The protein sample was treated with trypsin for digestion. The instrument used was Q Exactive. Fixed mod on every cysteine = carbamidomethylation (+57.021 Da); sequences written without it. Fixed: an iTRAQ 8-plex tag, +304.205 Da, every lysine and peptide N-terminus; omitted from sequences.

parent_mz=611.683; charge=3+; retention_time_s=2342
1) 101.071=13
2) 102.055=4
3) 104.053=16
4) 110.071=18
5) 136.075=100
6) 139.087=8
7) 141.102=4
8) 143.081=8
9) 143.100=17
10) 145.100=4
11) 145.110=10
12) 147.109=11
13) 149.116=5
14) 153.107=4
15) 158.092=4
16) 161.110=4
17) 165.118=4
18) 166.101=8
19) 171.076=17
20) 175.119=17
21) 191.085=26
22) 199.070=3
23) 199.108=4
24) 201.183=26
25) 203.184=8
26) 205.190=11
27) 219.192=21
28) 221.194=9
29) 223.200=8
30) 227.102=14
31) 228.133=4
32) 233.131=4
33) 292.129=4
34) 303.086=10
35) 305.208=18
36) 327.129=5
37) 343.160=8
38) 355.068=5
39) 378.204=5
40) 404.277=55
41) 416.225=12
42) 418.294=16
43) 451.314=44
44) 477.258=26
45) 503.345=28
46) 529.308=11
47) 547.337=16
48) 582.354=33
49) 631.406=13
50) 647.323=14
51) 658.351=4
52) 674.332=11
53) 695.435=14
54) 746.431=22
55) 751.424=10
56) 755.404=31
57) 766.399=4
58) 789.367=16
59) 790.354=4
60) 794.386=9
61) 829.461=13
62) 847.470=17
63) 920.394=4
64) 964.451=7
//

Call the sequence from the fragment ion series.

Taking the precursor at m/z 611.683 with its charge of 3+, we get a neutral mass of 1832.027 Da.

The y-ion series, read from the C-terminus, with a start of 19.018 (water plus a proton):
y1 451.314: +432.296 = K(+304.21)
y2 582.354: +131.040 = M
y3 695.435: +113.081 = L/I
MH+ exceeds the last y ion by 1137.60, corresponding to a stretch that the mass alone does not identify

Beginning at a proton (1.007), read the b ions from the N-terminus:
b1 404.277: +403.270 = V with the terminal +304.21
b2 503.345: +99.068 = V
b3 631.406: +128.061 = Q
b4 746.431: +115.025 = D
b5 847.470: +101.039 = T

Given the precursor mass, the b ion at 847.470 and the y ion at 695.435 break bonds that are 291.14 apart: possibly Q + Y

Together the steps give VVQDT[291.14]LMK, with each open stretch written as its mass. Leu and Ile weigh the same, so both are written L.

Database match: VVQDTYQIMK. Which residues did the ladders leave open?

The gap of 291.14 is YQ, calculated 291.122.
Whole peptide: calculated 1832.033 Da, measured 1832.027.

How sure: 0.99
Peak assignments: 136.075 = immonium Y; 404.277 = b1; 451.314 = y1; 582.354 = y2; 503.345 = b2; 477.258 = y9(3+); 746.431 = b4; 305.208 = intact tag; 847.470 = b5; 104.053 = immonium M; 695.435 = y3; 631.406 = b3; 829.461 = b5-H2O; 101.071 = immonium Q; 343.160 = internal VQD